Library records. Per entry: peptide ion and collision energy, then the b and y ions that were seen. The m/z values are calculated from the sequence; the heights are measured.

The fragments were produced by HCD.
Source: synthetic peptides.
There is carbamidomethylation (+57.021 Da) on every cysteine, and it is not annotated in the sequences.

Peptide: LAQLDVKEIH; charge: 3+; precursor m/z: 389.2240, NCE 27
156.077 (539) [y1]
185.128 (230) [b2]
263.653 (40) [y4²⁺]
269.161 (230) [y2]
313.187 (619) [b3]
370.701 (80) [y6²⁺]
398.203 (170) [y3]
427.243 (260) [y7²⁺]
491.272 (250) [y8²⁺]
526.298 (270) [y4]
526.790 (999) [y9²⁺]
541.298 (20) [b5]
625.367 (150) [y5]
740.394 (300) [y6]
853.478 (350) [y7]
897.504 (70) [b8]

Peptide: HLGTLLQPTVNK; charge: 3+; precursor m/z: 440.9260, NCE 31
147.113 (80) [y1]
251.150 (290) [b2]
261.156 (330) [y2]
279.666 (200) [y5²⁺]
308.172 (40) [b3]
318.197 (10) [b6²⁺]
360.224 (150) [y3]
382.227 (20) [b7²⁺]
409.219 (260) [b4]
461.272 (170) [y4]
522.303 (999) [b5]
558.325 (889) [y5]
635.388 (390) [b6]
686.383 (10) [y6]
763.446 (20) [b7]

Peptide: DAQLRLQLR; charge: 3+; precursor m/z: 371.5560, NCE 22
175.119 (30) [y1]
187.071 (120) [b2]
288.203 (30) [y2]
315.130 (20) [b3]
343.227 (100) [y5²⁺]
399.769 (529) [y6²⁺]
416.262 (20) [y3]
463.798 (999) [y7²⁺]
499.317 (110) [y8²⁺]
529.346 (30) [y4]

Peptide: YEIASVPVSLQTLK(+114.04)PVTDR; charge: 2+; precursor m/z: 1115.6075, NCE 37
175.119 (140) [y1]
290.146 (20) [y2]
293.113 (659) [b2]
391.194 (30) [y3]
406.197 (140) [b3]
477.234 (40) [b4]
490.262 (10) [y4]
564.266 (30) [b5]
587.315 (350) [y5]
784.444 (20) [y13²⁺]
829.453 (130) [y6]
942.537 (90) [y7]
1043.584 (150) [y8]
1171.643 (110) [y9]
1284.727 (70) [y10]
1371.759 (140) [y11]
1470.828 (40) [y12]
1567.880 (999) [y13]
1666.949 (40) [y14]
1753.981 (30) [y15]
1825.018 (10) [y16]

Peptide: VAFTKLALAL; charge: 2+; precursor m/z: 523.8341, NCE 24
132.102 (440) [y1]
171.113 (759) [b2]
203.139 (500) [y2]
316.223 (90) [y3]
318.181 (90) [b3]
366.226 (20) [b7²⁺]
387.260 (20) [y4]
419.229 (60) [b4]
422.768 (70) [b8²⁺]
438.781 (300) [y8²⁺]
458.287 (220) [b9²⁺]
474.300 (20) [y9²⁺]
500.344 (20) [y5]
628.439 (100) [y6]
660.408 (40) [b6]
729.487 (300) [y7]
731.445 (160) [b7]
844.529 (500) [b8]
876.555 (999) [y8]
915.566 (440) [b9]
947.592 (240) [y9]

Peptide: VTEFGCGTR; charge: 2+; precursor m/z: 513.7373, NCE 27
175.119 (30) [y1]
201.123 (340) [b2]
275.624 (30) [y5²⁺]
276.167 (20) [y2]
330.166 (70) [b3]
333.188 (110) [y3]
349.158 (50) [y6²⁺]
413.679 (30) [y7²⁺]
464.203 (130) [y8²⁺]
477.234 (20) [b4]
493.219 (80) [y4]
550.240 (460) [y5]
697.309 (779) [y6]
826.351 (999) [y7]
927.399 (410) [y8]

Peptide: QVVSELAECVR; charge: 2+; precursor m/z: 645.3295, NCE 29
175.119 (69) [y1]
228.134 (333) [b2]
274.187 (34) [y2]
327.203 (103) [b3]
374.195 (11) [y6²⁺]
434.218 (115) [y3]
543.277 (23) [b5]
563.261 (230) [y4]
634.298 (539) [y5]
747.382 (482) [y6]
876.424 (241) [y7]
963.456 (907) [y8]
1062.525 (999) [y9]
1161.593 (46) [y10]

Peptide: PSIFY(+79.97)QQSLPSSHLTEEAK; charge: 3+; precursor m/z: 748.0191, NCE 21
147.113 (50) [y1]
185.092 (210) [b2]
218.150 (290) [y2]
298.176 (200) [b3]
347.193 (40) [y3]
445.245 (40) [b4]
549.775 (999) [y10²⁺]
577.283 (100) [y5]
606.317 (110) [y11²⁺]
649.833 (40) [y12²⁺]
690.367 (40) [y6]
777.892 (60) [y14²⁺]
816.333 (50) [b6]
833.387 (40) [b14²⁺]
899.406 (160) [y15²⁺]
944.391 (40) [b7]
972.941 (300) [y16²⁺]
1001.490 (40) [y9]
1012.954 (200) [b17²⁺]
1029.483 (50) [y17²⁺]
1031.423 (130) [b8]
1072.999 (80) [y18²⁺]
1098.543 (689) [y10]
1144.507 (140) [b9]

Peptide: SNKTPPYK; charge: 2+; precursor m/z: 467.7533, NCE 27
147.113 (291) [y1]
202.082 (229) [b2]
310.176 (83) [y2]
330.177 (166) [b3]
367.216 (166) [y6²⁺]
407.229 (166) [y3]
424.237 (187) [y7²⁺]
431.225 (291) [b4]
504.282 (999) [y4]
528.278 (42) [b5]
605.329 (624) [y5]
625.330 (21) [b6]
733.424 (375) [y6]
788.394 (125) [b7]

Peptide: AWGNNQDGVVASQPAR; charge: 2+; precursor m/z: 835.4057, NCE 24
175.119 (80) [y1]
246.156 (30) [y2]
258.124 (210) [b2]
315.145 (30) [b3]
343.209 (859) [y3]
429.188 (80) [b4]
471.267 (240) [y4]
543.231 (120) [b5]
558.299 (450) [y5]
621.315 (50) [y12²⁺]
629.337 (939) [y6]
671.290 (100) [b6]
678.337 (40) [y13²⁺]
706.847 (330) [y14²⁺]
728.405 (999) [y7]
786.317 (150) [b7]
799.887 (190) [y15²⁺]
827.473 (100) [y8]
843.338 (30) [b8]
884.495 (450) [y9]
942.406 (160) [b9]
999.522 (470) [y10]
1041.475 (170) [b10]
1112.512 (90) [b11]
1127.580 (250) [y11]
1199.544 (50) [b12]
1241.623 (180) [y12]
1327.603 (140) [b13]
1355.666 (50) [y13]
1412.688 (290) [y14]
1495.692 (40) [b15]

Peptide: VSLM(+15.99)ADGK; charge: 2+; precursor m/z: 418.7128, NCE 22
147.113 (30) [y1]
187.108 (360) [b2]
204.134 (170) [y2]
319.161 (40) [y3]
325.663 (320) [y6²⁺]
369.179 (140) [y7²⁺]
390.198 (130) [y4]
447.227 (30) [b4]
518.264 (20) [b5]
537.234 (300) [y5]
633.291 (90) [b6]
650.318 (729) [y6]
737.350 (999) [y7]

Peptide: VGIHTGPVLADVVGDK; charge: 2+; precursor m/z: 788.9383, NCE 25
147.113 (80) [y1]
157.097 (20) [b2]
262.140 (30) [y2]
319.161 (220) [y3]
407.240 (420) [b4]
418.230 (110) [y4]
508.288 (410) [b5]
517.298 (160) [y5]
530.793 (30) [b11²⁺]
565.309 (190) [b6]
580.327 (30) [b12²⁺]
654.351 (999) [y13²⁺]
703.362 (90) [y7]
710.893 (100) [y14²⁺]
715.886 (30) [b15²⁺]
739.404 (160) [y15²⁺]
816.446 (70) [y8]
874.515 (30) [b9]
945.552 (30) [b10]
1012.567 (310) [y10]
1060.579 (190) [b11]
1069.589 (779) [y11]
1159.647 (130) [b12]
1170.636 (619) [y12]
1258.715 (160) [b13]
1307.695 (20) [y13]
1315.737 (60) [b14]
1430.764 (90) [b15]

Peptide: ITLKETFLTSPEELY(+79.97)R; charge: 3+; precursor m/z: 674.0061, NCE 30
175.119 (60) [y1]
215.139 (90) [b2]
418.149 (100) [y2]
443.689 (969) [y6²⁺]
487.205 (170) [y7²⁺]
531.233 (120) [y3]
660.275 (190) [y4]
686.408 (60) [b6]
789.318 (180) [y5]
833.477 (290) [b7]
886.371 (999) [y6]
946.561 (150) [b8]
973.403 (250) [y7]
1074.450 (150) [y8]
1134.641 (60) [b10]